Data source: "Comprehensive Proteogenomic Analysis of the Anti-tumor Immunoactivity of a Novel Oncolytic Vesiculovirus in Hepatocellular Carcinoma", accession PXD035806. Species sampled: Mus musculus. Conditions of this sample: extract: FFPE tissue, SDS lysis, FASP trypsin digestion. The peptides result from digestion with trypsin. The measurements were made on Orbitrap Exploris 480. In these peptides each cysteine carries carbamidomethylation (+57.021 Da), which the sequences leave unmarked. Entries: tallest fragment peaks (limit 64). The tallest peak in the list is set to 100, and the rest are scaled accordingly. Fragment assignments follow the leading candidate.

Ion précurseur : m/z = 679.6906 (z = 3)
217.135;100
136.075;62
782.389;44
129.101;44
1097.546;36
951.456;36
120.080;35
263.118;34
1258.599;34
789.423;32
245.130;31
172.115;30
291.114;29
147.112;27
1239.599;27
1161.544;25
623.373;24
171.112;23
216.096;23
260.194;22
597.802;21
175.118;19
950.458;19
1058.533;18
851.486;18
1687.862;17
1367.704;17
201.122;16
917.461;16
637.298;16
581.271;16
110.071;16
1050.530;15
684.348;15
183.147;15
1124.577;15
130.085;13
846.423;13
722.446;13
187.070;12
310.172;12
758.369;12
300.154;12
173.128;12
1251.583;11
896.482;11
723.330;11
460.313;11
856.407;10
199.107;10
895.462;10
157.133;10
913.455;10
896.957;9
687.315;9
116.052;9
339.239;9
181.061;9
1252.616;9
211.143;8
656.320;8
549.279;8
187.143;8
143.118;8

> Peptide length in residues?
18 residues long.

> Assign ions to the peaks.
y1 +K at 147.112 | y2 +I at 260.194 | y3++ +I at 187.143 | y4 +S at 460.313 | y5 +Y at 623.373 | y6 +V at 722.446 | y7 +E at 851.486 | y10 +SDA at 1124.577 | y11 +D at 1239.599 | y12 +K at 1367.704 | y12++ at 684.348 | y14++ +PL at 789.423 | y16++ +SQ at 896.957 | b2 +ML at 245.130 | y1-H2O at 129.101 | y1-NH3 at 130.085 | y15-H2O at 1687.862 | b8-H2O at 895.462 | b10-H2O at 1097.546 | b10-H2O++ at 549.279 | a2 at 217.135 | internal LS-CO at 173.128 | internal PL-CO at 183.147 | internal DA at 187.070 | internal LS at 201.122 | internal PL at 211.143 | internal SQ at 216.096 | internal AEV at 300.154 | internal PLK at 339.239 | internal PLKDSD at 656.320 | imm Y at 136.075

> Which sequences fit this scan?
MLSQPLKDSDAEVYSIIK 0.99

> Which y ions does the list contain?
y1, y2, y3, y4, y5, y6, y7, y10, y11, y12, y14 and y16.

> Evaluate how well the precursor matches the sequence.
The expected m/z is 679.6906, making the error 0.0 ppm.

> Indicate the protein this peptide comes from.
Serine hydroxymethyltransferase, cytosolic (Shmt1, P50431), residues 15 to 32.

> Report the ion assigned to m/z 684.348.
mz=684.348; ion=y12++; description=the last 12 residues (KDSDAEVYSIIK), charge 2+